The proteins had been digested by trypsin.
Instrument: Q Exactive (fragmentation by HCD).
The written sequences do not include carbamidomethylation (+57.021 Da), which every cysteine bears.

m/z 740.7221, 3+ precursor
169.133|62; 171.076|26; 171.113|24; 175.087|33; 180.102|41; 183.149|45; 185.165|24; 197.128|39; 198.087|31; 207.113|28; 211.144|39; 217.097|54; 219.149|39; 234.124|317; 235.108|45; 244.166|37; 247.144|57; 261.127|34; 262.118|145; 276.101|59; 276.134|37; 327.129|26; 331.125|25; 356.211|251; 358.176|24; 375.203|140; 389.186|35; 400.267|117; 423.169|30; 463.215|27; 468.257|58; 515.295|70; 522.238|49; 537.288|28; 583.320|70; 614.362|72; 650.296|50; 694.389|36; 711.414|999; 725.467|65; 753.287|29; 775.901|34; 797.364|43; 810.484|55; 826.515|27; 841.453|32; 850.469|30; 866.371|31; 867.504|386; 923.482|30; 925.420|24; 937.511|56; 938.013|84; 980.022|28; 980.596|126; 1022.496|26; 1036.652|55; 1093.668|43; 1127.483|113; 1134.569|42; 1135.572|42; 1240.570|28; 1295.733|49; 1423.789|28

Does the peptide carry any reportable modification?
Yes: oxidation on M4.

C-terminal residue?
That is lysine (K).

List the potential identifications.
1. NFLM(+15.99)QFQSDILGVPVDRPK | 99%

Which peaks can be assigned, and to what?
244.166 -> y2, 400.267 -> y3, 515.295 -> y4, 614.362 -> y5, 711.414 -> y6, 356.211 -> y6(2+), 810.484 -> y7, 867.504 -> y8, 980.596 -> y9, 1093.668 -> y10, 1295.733 -> y12, 1423.789 -> y13, 923.482 -> y16(2+), 980.022 -> y17(2+), 262.118 -> b2, 375.203 -> b3, 522.238 -> b4, 650.296 -> b5, 797.364 -> b6, 925.420 -> b7, 1127.483 -> b9, 1240.570 -> b10, 694.389 -> y6-NH3, 841.453 -> y15-NH3(2+), 358.176 -> b3-NH3, 234.124 -> a2, 169.133 -> int VP-CO, 171.113 -> int LG, 197.128 -> int VP, 261.127 -> int LM(+15.99), 276.101 -> int M(+15.99)Q, 276.134 -> int QF, 331.125 -> int QSD, 389.186 -> int LM(+15.99)Q, 423.169 -> int M(+15.99)QF, 468.257 -> int PVDR

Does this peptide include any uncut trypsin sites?
It has none.

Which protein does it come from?
Glycerol kinase (glpK, F4LVR2, Tepidanaerobacter acetatoxydans), residues 414 to 432.

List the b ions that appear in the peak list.
b2, b3, b4, b5, b6, b7, b9 and b10.